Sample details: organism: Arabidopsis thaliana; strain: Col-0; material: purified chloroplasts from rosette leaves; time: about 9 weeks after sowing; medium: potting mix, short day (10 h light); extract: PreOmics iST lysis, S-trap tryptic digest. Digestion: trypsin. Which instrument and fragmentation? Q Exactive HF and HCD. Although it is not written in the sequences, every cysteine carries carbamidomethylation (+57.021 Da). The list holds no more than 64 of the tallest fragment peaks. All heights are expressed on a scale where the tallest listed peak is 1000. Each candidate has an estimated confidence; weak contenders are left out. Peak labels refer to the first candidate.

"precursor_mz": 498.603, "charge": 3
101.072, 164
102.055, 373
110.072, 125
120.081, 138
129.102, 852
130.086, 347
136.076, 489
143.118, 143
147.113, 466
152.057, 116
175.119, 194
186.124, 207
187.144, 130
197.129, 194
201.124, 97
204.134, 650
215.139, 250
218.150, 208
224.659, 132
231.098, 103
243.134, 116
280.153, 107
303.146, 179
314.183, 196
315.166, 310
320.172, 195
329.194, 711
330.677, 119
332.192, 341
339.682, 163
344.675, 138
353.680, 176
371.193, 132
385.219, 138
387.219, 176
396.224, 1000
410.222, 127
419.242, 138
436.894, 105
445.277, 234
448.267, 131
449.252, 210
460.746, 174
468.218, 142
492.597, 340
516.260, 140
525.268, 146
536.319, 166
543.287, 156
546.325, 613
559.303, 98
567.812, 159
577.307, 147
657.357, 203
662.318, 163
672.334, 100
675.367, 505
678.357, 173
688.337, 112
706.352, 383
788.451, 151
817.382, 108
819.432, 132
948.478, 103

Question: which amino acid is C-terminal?
Lysine, written K.

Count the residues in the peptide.
Residues: 12.

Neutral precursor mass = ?
The expression (m/z − 1.00728) × 3 evaluates to 1492.787 Da.

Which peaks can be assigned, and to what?
y1 at 147.11 | y2 at 204.13 | y3 at 332.19 | y4 at 445.28 | y5 at 546.33 | y6 at 675.37 | y7 at 788.45 | b2 at 320.17 | b3 at 448.27 | b4 at 577.31 | b5 at 706.35 | b5++ at 353.68 | b6 at 819.43 | b6++ at 410.22 | b7 at 948.48 | b8++ at 525.27 | y1-H2O at 129.10 | y1-NH3 at 130.09 | y2-H2O at 186.12 | y3-H2O at 314.18 | y3-NH3 at 315.17 | y6-H2O at 657.36 | b2-NH3 at 303.15 | b4-H2O at 559.30 | b4-H2O++ at 280.15 | b5-H2O at 688.34 | b5-H2O++ at 344.68 | b8-H2O++ at 516.26 | a5 at 678.36 | precursor-H2O+++ at 492.60 | internal TL-CO at 187.14 | internal TL-H2O at 197.13 | internal TL at 215.14 | internal ET at 231.10 | internal EL at 243.13 | internal RKEE at 543.29 | Q immonium at 101.07 | E immonium at 102.06 | Y immonium at 136.08

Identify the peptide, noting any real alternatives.
YRKEELETLQGK - high

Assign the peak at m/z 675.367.
The peak at m/z 675.367 is the ion y6, which here means the last 6 residues (ETLQGK), charge 1+.

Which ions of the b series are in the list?
b2, b3, b4, b5, b6, b7 and b8.

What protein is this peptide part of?
Lipoxygenase 2, chloroplastic (LOX2, P38418, Arabidopsis thaliana), residues 215 to 226 (shared; other genes: 4).